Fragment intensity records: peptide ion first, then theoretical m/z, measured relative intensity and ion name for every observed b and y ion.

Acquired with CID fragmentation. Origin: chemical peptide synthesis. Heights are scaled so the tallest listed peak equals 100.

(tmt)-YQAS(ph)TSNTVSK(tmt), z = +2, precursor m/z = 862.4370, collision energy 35
376.276	100	y1
389.237	4	y5^2+
393.234	28	b1
432.753	9	y6^2+
463.308	66	y2
483.277	2	y7^2+
521.292	47	b2
562.376	40	y3
566.776	14	y8^2+
592.329	52	b3
602.295	32	y9^2+
663.424	51	y4
666.324	6	y10^2+
759.328	64	b4
777.467	59	y5
860.375	1	b5
864.499	2	y6
947.407	17	b6
965.547	98	y7
1061.450	9	b7
1132.545	22	y8
1162.498	5	b8
1203.582	14	y9
1261.566	15	b9
1331.641	17	y10
1348.598	25	b10

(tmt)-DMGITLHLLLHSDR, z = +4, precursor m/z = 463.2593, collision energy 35
175.119	11	y1
257.622	17	y4^2+
290.146	3	y2
314.164	6	y5^2+
330.854	42	y8^3+
345.197	8	b1
368.549	19	y9^3+
370.706	8	y6^2+
377.178	41	y3
402.231	58	y10^3+
427.248	34	y7^2+
439.926	3	y11^3+
476.238	6	b2
491.953	22	b11^3+
495.778	72	y8^2+
499.271	12	b7^2+
502.613	2	y13^3+
514.237	21	y4
520.964	3	b12^3+
533.259	73	b3
552.320	47	y9^2+
555.813	15	b8^2+
559.306	5	b13^3+
602.844	100	y10^2+
612.355	42	b9^2+
627.321	14	y5
646.343	43	b4
659.385	6	y11^2+
668.897	33	b10^2+
687.896	6	y12^2+
740.405	20	y6
747.391	20	b5
853.489	10	y7
860.475	10	b6

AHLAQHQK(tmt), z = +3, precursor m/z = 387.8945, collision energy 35
209.103	35	b2
252.671	4	y2^2+
321.200	11	y3^2+
322.187	13	b3
329.675	11	b6^2+
376.276	97	y1
393.224	1	b4
420.748	29	y5^2+
477.290	100	y6^2+
504.334	14	y2
521.283	5	b5
545.820	2	y7^2+
641.393	2	y3
658.342	4	b6

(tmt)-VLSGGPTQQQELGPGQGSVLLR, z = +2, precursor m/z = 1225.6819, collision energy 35
401.287	3	y3
442.323	19	b2
500.355	3	y4
529.355	16	b3
586.376	12	b4
587.388	6	y5
643.398	22	b5
644.409	19	y6
740.450	2	b6
772.468	6	y7
829.489	5	y8
841.498	10	b7
904.487	2	y17^2+
926.542	52	y9
932.997	1	y18^2+
961.508	2	y19^2+
969.557	22	b8
983.563	100	y10
1005.024	2	y20^2+
1061.566	4	y21^2+
1096.647	54	y11
1097.615	42	b9
1225.674	1	b10
1353.749	24	y13
1354.716	57	b11
1467.800	57	b12
1481.807	22	y14
1524.822	40	b13
1609.866	10	y15
1621.875	1	b14
1678.896	3	b15
1710.913	2	y16
1806.955	11	b16
1807.966	29	y17
1863.976	2	b17
1864.988	17	y18
1922.009	23	y19
1951.008	2	b18

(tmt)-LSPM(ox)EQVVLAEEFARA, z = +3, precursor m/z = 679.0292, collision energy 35
246.156	17	y2
464.262	33	y4
593.304	33	y5
722.347	100	y6
793.384	50	y7
906.468	33	y8
931.476	17	b6
1005.536	17	y9
1030.544	17	b7
1129.612	17	b8

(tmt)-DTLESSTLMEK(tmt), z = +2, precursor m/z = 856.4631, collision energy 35
345.197	64	b1
376.276	98	y1
446.245	36	b2
505.318	36	y2
512.781	2	y7^2+
559.329	40	b3
577.302	2	y8^2+
633.844	2	y9^2+
636.359	58	y3
684.368	8	y10^2+
688.371	100	b4
749.443	54	y4
775.404	34	b5
850.491	16	y5
862.436	10	b6
937.523	36	y6
963.483	28	b7
1024.555	100	y7
1076.567	34	b8
1153.597	50	y8
1207.608	30	b9
1266.681	26	y9
1336.650	52	b10
1367.729	60	y10

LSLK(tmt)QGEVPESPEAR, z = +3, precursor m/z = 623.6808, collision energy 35
246.156	3	y2
314.207	4	b3
336.236	2	b4^2+
344.667	1	y6^2+
375.199	19	y3
393.193	26	y7^2+
400.266	4	b5^2+
428.776	3	b6^2+
442.727	11	y8^2+
472.251	7	y4
493.298	17	b7^2+
507.249	1	y9^2+
542.832	59	b8^2+
559.283	14	y5
591.358	2	b9^2+
599.789	10	y11^2+
655.880	5	b10^2+
671.465	7	b4
688.326	5	y6
699.396	5	b11^2+
747.922	6	b12^2+
778.418	7	y12^2+
785.379	100	y7
799.524	3	b5
812.443	7	b13^2+
834.960	2	y13^2+
847.962	3	b14^2+
856.545	11	b6
878.476	1	y14^2+
884.447	17	y8
985.588	4	b7
1013.490	2	y9
1070.511	4	y10
1084.656	12	b8

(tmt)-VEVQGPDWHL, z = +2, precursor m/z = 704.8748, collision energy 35
269.161	15	y2
329.239	3	b1
455.240	27	y3
458.281	11	b2
557.350	16	b3
570.267	5	y4
639.327	73	b9^2+
667.320	5	y5
685.408	26	b4
724.341	9	y6
742.430	15	b5
839.482	1	b6
951.468	4	y8
954.509	100	b7
1080.511	3	y9
1140.589	59	b8

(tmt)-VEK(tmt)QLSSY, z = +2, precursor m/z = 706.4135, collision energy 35
269.113	2	y2
329.239	11	b1
458.281	40	b2
472.302	62	b4^2+
528.845	81	b5^2+
572.361	100	b6^2+
597.288	5	y5
615.877	53	b7^2+
815.539	7	b3
943.598	6	b4
954.546	24	y6
1056.682	3	b5
1083.588	26	y7

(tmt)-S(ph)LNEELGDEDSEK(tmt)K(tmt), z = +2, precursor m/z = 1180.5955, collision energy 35
376.276	13	y1
397.169	3	b1
510.253	2	b2
624.296	5	b3
654.856	8	y7^2+
683.367	4	y8^2+
733.534	27	y2
739.909	7	y9^2+
753.338	5	b4
804.430	5	y10^2+
862.576	6	y3
868.951	5	y11^2+
882.381	10	b5
925.973	16	y12^2+
949.608	100	y4
982.515	15	y13^2+
992.961	97	b13^2+
995.465	11	b6
1052.486	43	b7
1064.635	33	y5
1167.513	10	b8
1193.678	54	y6
1296.556	7	b9
1308.705	6	y7
1365.726	15	y8
1411.583	33	b10
1478.810	14	y9
1607.853	11	y10
1627.657	5	b12
1736.895	2	y11
1850.938	4	y12
1964.022	4	y13
1984.915	1	b13

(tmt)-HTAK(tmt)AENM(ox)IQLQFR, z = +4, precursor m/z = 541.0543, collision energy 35
322.187	3	y2
323.208	1	b5^3+
346.198	1	y5^2+
366.222	1	b6^3+
367.229	1	b1
402.740	3	y6^2+
404.236	12	b7^3+
448.790	2	b4^2+
450.246	8	y3
453.248	100	b8^3+
476.258	7	y7^2+
484.308	4	b5^2+
490.943	58	b9^3+
533.279	12	y8^2+
548.829	4	b6^2+
563.330	19	y4
565.313	3	y12^3+
571.324	8	b11^3+
598.996	1	y13^3+
605.851	5	b7^2+
614.010	2	b12^3+
633.319	1	y10^2+
663.033	3	b13^3+
679.369	21	b8^2+
691.389	36	y5
735.911	12	b9^2+
799.940	4	b10^2+
804.473	7	y6

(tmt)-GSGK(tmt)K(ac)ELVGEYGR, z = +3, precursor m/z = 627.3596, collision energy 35
198.106	1	y3^2+
232.140	1	y2
287.192	1	b1
374.224	2	b2
394.755	6	b4^2+
395.204	43	y3
431.245	2	b3
479.808	15	b5^2+
524.246	2	y4
544.329	66	b6^2+
581.268	17	y5
600.871	47	b7^2+
650.405	33	b8^2+
678.916	27	b9^2+
680.336	12	y6
725.417	1	y10^2+
743.438	100	b10^2+
753.927	10	y11^2+
793.420	20	y7
797.444	6	y12^2+
824.969	14	b11^2+
853.480	32	b12^2+
922.463	7	y8
1092.568	2	y9

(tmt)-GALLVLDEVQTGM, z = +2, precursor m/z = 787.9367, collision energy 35
308.127	21	y3
358.229	7	b2
436.186	28	y4
471.313	14	b3
535.254	10	y5
584.397	31	b4
664.297	10	y6
683.465	79	b5
796.549	41	b6
892.408	38	y8
911.576	24	b7
991.477	14	y9
1040.619	48	b8
1104.561	7	y10
1139.687	100	b9
1267.746	52	b10